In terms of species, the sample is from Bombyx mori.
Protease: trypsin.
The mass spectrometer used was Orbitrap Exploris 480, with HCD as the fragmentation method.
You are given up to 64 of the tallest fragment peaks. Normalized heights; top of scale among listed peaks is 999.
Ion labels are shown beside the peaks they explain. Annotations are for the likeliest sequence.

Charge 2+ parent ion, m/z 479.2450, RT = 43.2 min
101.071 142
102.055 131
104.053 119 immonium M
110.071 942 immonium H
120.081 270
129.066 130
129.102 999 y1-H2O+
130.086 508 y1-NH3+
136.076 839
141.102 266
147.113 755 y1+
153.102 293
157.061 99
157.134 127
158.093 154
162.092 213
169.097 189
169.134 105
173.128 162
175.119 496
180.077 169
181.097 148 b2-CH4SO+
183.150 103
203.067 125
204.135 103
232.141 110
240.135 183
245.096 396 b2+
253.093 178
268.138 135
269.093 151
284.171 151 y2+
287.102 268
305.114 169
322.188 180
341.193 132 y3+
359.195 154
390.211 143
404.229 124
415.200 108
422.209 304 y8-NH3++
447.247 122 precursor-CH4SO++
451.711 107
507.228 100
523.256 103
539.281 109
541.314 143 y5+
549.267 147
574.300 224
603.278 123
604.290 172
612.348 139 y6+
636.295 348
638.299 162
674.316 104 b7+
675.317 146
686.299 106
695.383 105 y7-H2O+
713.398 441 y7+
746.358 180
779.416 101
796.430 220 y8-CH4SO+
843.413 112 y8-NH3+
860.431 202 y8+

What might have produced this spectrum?
PM(+15.99)TASLGHK
Estimated probability: 99%

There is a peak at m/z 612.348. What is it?
The peak at m/z 612.348 is assigned to y6+, which represents the last 6 residues (ASLGHK), charge 1+.

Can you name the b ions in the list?
b2 and b7.

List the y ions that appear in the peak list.
y1, y2, y3, y5, y6, y7 and y8.